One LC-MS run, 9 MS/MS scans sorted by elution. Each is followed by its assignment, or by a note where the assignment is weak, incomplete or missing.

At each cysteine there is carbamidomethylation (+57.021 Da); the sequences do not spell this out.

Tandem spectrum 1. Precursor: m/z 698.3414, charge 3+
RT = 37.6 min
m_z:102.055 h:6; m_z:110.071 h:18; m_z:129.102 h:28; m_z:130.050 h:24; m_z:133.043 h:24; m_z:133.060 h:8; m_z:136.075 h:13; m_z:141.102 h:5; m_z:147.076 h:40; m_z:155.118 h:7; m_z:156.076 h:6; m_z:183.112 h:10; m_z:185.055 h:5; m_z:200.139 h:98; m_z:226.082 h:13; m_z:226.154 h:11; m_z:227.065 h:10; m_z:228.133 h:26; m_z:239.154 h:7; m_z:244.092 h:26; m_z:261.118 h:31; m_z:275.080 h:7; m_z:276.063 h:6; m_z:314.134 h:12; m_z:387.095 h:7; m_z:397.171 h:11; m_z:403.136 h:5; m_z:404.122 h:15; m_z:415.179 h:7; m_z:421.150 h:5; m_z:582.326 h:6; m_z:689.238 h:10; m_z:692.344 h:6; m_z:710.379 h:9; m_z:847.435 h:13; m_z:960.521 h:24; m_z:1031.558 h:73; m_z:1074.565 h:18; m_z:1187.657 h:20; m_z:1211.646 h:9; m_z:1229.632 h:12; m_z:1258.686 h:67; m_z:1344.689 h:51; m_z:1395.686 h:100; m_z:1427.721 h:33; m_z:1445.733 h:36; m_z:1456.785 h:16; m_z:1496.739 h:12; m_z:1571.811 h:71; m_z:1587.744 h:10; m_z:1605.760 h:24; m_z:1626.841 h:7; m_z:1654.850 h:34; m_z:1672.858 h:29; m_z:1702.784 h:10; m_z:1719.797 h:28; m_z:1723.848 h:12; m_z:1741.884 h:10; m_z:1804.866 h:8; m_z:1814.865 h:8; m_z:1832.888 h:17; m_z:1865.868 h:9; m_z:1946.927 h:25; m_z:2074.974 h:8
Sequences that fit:
#1 NIPKENIQHLAPTDTCNQ (confidence 99%)
Calculated monoisotopic mass: 2092.0008 Da
Mass error: +0.8 ppm
Measured neutral mass: 2092.002 Da
Annotation: 147.076 = y1; 261.118 = y2; 421.150 = y3; 1865.868 = y16; 228.133 = b2; 582.326 = b5; 1074.565 = b9; 1187.657 = b10; 1258.686 = b11; 1456.785 = b13; 1571.811 = b14; 1672.858 = b15; 1832.888 = b16; 1946.927 = b17; 130.050 = y1-17; 244.092 = y2-17; 403.136 = y3-18; 404.122 = y3-17; 1654.850 = b15-18; 1814.865 = b16-18; 200.139 = a2; 226.154 = internal-PK; 275.080 = internal-CN; 314.134 = internal-PTD; 415.179 = internal-PTDT; 710.379 = internal-PKENIQ; 102.055 = imm E; 110.071 = imm H; 133.043 = imm C(cam)

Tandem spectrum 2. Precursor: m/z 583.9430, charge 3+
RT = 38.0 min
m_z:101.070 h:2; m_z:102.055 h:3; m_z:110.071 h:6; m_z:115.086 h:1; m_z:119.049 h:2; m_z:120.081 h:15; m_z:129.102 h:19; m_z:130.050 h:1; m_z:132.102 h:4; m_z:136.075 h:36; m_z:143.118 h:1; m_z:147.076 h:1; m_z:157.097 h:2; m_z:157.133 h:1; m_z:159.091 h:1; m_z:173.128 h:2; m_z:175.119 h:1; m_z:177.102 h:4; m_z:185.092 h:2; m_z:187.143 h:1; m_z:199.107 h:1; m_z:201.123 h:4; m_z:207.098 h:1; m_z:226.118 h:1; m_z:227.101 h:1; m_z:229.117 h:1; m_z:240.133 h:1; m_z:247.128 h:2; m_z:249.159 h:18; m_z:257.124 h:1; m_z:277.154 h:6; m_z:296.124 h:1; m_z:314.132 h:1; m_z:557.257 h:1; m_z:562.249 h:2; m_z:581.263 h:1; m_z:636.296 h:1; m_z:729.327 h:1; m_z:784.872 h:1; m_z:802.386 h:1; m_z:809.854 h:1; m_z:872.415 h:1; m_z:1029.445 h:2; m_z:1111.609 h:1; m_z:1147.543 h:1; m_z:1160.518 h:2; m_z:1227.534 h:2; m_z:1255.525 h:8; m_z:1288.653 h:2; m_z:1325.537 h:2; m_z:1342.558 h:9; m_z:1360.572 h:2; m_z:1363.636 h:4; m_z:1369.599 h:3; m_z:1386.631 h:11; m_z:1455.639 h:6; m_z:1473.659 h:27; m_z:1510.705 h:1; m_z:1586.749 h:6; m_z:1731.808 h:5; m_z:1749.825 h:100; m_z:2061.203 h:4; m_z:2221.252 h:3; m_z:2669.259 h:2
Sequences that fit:
#1 YLSPECKKYYGNDL (confidence 99%)
Calculated monoisotopic mass: 1748.8080 Da
Mass error: -0.5 ppm
Measured neutral mass: 1748.807 Da
Annotation: 132.102 = y1; 247.128 = y2; 581.263 = y5; 872.415 = y7; 1160.518 = y9; 1386.631 = y11; 1473.659 = y12; 1586.749 = y13; 277.154 = b2; 809.854 = b13(2+); 229.117 = y2-18; 636.296 = y10-18(2+); 1369.599 = y11-17; 1455.639 = y12-18; 784.872 = y13-18(2+); 249.159 = a2; 296.124 = internal-SPE-18; 314.132 = internal-SPE; 102.055 = imm E; 136.075 = imm Y

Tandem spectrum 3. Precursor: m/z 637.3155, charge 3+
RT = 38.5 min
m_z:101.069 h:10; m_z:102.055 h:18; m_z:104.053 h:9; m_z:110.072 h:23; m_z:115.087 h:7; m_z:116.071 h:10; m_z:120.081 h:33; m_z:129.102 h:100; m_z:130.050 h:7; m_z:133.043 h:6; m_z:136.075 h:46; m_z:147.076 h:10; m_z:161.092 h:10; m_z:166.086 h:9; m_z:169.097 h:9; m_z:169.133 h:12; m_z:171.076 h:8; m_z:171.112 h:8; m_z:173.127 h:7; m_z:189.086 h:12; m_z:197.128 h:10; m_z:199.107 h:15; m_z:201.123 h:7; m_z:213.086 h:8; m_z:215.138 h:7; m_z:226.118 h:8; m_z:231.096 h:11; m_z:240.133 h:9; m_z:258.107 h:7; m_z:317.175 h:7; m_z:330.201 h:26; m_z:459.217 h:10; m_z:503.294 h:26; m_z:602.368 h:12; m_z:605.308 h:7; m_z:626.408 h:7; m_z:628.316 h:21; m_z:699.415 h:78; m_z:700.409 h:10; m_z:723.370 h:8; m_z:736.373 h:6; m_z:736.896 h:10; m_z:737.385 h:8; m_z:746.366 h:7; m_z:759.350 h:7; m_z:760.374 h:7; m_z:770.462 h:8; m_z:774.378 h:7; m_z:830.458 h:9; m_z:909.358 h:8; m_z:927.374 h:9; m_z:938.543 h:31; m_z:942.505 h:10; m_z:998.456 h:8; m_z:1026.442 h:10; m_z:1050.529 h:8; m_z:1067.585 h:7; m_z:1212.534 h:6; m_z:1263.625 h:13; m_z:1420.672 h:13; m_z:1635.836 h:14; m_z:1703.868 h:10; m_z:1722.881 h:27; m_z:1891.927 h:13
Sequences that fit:
#1 RGASQAGMTGYGM(ox)PRQIL (confidence 90%)
Calculated monoisotopic mass: 1908.9298 Da
Mass error: -2.7 ppm
Measured neutral mass: 1908.925 Da
Annotation: 626.408 = y5; 830.458 = y7; 1050.529 = y9; 628.316 = b7; 759.350 = b8; 459.217 = b10(2+); 104.053 = imm M; 136.075 = imm Y

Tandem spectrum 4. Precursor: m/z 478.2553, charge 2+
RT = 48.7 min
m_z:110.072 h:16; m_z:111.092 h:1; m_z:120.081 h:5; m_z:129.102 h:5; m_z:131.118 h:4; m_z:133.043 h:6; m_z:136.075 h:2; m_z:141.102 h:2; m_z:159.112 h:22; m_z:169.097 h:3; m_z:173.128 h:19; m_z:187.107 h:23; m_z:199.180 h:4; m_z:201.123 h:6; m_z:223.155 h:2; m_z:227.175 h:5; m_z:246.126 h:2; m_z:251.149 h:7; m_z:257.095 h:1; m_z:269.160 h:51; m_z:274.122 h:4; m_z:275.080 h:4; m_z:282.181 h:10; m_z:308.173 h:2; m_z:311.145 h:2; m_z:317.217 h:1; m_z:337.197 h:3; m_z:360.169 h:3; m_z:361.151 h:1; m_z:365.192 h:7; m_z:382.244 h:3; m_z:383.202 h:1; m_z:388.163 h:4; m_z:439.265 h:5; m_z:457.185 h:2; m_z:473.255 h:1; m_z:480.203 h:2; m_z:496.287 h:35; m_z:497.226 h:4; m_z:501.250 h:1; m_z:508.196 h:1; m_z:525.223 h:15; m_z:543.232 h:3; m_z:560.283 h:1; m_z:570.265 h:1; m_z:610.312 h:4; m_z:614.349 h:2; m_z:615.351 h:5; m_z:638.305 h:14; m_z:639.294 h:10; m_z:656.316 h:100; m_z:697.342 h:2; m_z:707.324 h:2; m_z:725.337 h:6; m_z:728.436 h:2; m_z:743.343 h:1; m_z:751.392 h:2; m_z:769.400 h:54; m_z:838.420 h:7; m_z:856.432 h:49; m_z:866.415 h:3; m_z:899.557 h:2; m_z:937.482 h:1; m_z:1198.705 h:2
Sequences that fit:
#1 VSICGGIHL (confidence 99%)
Calculated monoisotopic mass: 954.4957 Da
Mass error: +0.4 ppm
Measured neutral mass: 954.496 Da
Annotation: 269.160 = y2; 382.244 = y3; 439.265 = y4; 496.287 = y5; 656.316 = y6; 769.400 = y7; 856.432 = y8; 187.107 = b2; 251.149 = y2-18; 838.420 = y8-18; 169.097 = b2-18; 282.181 = b3-18; 159.112 = a2; 173.128 = internal-SI-28; 201.123 = internal-SI; 246.126 = internal-IC-28; 274.122 = internal-IC; 275.080 = internal-CGG; 308.173 = internal-GIH; 361.151 = internal-SIC; 365.192 = internal-GGIH; 388.163 = internal-ICGG; 110.072 = imm H; 133.043 = imm C(cam)

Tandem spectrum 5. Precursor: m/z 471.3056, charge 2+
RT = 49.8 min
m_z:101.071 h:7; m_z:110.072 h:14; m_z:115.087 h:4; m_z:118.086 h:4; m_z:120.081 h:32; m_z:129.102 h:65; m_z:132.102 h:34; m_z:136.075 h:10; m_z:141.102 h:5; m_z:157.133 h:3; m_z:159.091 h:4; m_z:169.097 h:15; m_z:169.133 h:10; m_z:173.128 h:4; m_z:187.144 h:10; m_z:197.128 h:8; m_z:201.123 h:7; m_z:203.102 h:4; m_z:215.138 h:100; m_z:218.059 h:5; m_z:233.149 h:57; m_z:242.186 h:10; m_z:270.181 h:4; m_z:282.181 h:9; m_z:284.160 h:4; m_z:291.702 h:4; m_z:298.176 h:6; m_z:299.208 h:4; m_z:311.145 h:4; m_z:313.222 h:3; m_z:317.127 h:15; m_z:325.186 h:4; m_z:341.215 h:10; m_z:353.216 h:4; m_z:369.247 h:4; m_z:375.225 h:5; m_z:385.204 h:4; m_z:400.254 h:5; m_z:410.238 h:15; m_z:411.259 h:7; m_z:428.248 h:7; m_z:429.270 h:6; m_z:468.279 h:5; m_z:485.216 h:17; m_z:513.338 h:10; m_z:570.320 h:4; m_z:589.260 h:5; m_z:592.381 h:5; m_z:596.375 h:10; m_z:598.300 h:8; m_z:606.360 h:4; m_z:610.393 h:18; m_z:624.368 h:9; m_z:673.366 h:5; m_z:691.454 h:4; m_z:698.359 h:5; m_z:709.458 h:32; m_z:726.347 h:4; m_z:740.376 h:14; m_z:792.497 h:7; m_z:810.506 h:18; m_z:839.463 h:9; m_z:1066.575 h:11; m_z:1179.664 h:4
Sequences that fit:
#1 IKLASPVTL (confidence 90%)
Calculated monoisotopic mass: 940.5957 Da
Mass error: +1.0 ppm
Measured neutral mass: 940.597 Da
Annotation: 132.102 = y1; 233.149 = y2; 429.270 = y4; 242.186 = b2; 513.338 = b5; 610.393 = b6; 709.458 = b7; 810.506 = b8; 215.138 = y2-18; 411.259 = y4-18; 592.381 = b6-18; 691.454 = b7-18; 792.497 = b8-18; 169.133 = internal-PV-28; 173.128 = internal-VT-28; 197.128 = internal-PV; 201.123 = internal-VT; 284.160 = internal-SPV; 298.176 = internal-PVT; 313.222 = internal-KLA; 400.254 = internal-KLAS

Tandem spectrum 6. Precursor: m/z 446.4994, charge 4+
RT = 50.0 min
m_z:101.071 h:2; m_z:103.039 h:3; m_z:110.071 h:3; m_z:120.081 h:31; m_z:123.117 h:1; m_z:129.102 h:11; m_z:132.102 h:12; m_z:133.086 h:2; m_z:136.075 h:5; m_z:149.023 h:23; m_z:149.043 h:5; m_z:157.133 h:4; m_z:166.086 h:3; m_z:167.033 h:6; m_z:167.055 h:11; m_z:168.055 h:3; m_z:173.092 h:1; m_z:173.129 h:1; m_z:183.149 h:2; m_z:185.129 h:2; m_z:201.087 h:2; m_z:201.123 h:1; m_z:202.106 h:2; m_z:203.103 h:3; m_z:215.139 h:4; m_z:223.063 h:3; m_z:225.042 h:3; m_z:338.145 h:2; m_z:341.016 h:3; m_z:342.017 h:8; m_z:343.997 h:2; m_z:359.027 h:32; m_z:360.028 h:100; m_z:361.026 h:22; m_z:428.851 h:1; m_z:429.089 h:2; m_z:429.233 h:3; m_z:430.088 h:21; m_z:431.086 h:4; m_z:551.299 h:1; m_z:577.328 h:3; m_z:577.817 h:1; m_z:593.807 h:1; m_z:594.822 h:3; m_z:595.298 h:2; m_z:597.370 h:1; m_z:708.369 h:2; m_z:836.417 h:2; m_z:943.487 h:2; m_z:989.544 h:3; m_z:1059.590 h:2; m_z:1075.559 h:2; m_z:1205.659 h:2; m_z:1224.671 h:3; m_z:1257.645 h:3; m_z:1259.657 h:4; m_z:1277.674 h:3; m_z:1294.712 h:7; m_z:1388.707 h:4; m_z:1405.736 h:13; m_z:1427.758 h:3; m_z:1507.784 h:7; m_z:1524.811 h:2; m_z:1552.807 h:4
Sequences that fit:
#1 AEHKEIQKLAEQFVL (confidence 99%)
Calculated monoisotopic mass: 1781.9676 Da
Mass error: +0.5 ppm
Measured neutral mass: 1781.968 Da
Annotation: 132.102 = y1; 201.087 = b2; 338.145 = b3; 708.369 = b6; 836.417 = b7; 1277.674 = b11; 1405.736 = b12; 1552.807 = b13; 551.299 = b14(3+); 1059.590 = b9-18; 1259.657 = b11-18; 1388.707 = b12-17; 173.092 = a2; 1524.811 = a13; 101.071 = imm Q; 110.071 = imm H; 120.081 = imm F

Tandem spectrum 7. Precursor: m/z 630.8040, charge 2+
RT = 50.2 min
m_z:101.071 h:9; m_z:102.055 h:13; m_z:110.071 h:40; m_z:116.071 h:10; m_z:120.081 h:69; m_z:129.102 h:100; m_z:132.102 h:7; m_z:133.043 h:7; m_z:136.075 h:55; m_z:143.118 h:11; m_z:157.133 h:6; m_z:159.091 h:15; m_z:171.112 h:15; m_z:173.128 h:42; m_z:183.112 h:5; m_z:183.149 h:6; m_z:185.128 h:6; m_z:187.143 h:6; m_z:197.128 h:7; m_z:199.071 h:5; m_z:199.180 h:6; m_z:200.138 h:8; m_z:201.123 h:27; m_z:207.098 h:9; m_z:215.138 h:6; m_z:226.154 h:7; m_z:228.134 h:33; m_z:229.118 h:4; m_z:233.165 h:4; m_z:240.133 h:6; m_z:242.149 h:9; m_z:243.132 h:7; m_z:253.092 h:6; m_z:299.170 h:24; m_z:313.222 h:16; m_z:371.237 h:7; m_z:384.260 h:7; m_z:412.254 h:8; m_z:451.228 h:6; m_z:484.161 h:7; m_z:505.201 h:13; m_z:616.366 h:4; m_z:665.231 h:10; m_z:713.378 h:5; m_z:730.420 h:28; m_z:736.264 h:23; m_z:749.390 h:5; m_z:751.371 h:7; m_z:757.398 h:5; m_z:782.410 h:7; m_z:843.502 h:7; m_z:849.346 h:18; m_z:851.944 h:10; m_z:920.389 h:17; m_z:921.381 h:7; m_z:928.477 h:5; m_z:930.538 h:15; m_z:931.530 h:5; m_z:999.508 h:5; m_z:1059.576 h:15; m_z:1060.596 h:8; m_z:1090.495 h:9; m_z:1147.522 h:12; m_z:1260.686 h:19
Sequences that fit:
#1 IGGLAIACHDSF (confidence 99%)
Calculated monoisotopic mass: 1259.5969 Da
Mass error: -2.7 ppm
Measured neutral mass: 1259.593 Da
Annotation: 505.201 = y4; 665.231 = y5; 736.264 = y6; 849.346 = y7; 920.389 = y8; 1090.495 = y10; 1147.522 = y11; 171.112 = b2; 228.134 = b3; 412.254 = b5; 143.118 = a2; 200.138 = a3; 384.260 = a5; 242.149 = internal-GLA; 299.170 = internal-GGLA; 484.161 = internal-ACHD; 110.071 = imm H; 120.081 = imm F; 133.043 = imm C(cam)

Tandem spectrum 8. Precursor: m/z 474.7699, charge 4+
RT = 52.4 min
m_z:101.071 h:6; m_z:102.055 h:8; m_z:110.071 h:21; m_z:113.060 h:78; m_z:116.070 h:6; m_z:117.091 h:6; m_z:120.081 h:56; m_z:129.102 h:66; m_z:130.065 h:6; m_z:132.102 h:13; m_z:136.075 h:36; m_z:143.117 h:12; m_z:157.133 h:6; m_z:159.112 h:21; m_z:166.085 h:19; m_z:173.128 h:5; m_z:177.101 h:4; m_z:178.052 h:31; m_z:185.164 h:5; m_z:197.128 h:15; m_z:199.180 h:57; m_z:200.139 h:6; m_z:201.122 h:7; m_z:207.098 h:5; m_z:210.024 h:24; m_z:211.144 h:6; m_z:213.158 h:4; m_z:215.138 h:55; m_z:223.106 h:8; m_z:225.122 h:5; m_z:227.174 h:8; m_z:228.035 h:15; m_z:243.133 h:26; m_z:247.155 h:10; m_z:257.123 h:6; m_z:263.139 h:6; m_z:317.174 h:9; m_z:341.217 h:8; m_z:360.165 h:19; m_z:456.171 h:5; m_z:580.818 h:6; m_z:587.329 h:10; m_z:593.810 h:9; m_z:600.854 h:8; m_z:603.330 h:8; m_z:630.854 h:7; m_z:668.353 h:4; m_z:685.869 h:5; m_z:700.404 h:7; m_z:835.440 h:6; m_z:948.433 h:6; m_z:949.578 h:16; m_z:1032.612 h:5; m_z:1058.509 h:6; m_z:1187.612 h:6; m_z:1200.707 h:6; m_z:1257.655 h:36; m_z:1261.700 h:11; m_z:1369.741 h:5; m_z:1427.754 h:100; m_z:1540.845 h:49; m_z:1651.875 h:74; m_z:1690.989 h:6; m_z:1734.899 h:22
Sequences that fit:
#1 LIEIGLAKDDQLKVHGF (confidence 99%)
Calculated monoisotopic mass: 1895.0516 Da
Mass error: -0.6 ppm
Measured neutral mass: 1895.050 Da
Annotation: 166.085 = y1; 223.106 = y2; 360.165 = y3; 587.329 = y5; 700.404 = y6; 1058.509 = y9; 593.810 = y10(2+); 1257.655 = y11; 685.869 = y12(2+); 1427.754 = y13; 1540.845 = y14; 835.440 = y15(2+); 227.174 = b2; 1651.875 = y15-18; 199.180 = a2; 200.139 = internal-AK; 215.138 = internal-IE-28; 225.122 = internal-IE-18; 243.133 = internal-IE; 101.071 = imm Q; 102.055 = imm E; 110.071 = imm H; 120.081 = imm F

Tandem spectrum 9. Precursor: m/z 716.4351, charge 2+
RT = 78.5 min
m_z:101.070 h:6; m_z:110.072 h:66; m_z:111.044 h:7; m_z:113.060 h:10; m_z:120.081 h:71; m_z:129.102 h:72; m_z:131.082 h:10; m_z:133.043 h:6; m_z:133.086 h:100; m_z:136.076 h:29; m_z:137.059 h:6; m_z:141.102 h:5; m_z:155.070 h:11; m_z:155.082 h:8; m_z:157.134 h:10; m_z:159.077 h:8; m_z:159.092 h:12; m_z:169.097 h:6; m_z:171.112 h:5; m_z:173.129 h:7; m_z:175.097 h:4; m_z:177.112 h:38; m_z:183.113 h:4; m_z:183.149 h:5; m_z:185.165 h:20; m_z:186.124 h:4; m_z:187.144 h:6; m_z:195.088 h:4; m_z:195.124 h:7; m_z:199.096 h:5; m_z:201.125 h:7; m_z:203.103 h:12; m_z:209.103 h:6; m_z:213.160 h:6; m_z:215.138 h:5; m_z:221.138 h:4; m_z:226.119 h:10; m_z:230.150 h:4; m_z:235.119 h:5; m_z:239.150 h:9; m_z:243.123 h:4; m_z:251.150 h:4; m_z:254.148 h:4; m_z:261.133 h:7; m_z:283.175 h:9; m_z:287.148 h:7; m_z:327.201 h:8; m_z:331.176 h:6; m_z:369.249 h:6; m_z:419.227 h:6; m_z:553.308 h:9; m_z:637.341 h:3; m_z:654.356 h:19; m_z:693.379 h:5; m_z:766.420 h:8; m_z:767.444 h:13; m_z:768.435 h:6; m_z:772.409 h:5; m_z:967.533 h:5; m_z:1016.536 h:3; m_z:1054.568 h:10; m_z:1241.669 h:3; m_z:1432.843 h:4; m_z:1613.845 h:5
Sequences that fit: none found
Measured neutral mass: 1430.856 Da

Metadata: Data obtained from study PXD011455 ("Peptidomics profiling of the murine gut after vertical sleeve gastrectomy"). Organism(s): Mus musculus. The study asks whether raised plasma GLP-1 and PYY after bariatric surgery come from changes in gut hormone production. Peptides were profiled in stomach, intestinal regions and pancreas of mice after vertical sleeve gastrectomy or sham surgery. Sample details: extract: 80% acetonitrile supernatant, HLB solid phase extraction, reduced and alkylated peptides. No protease was added before measurement. Spectra from Q Exactive.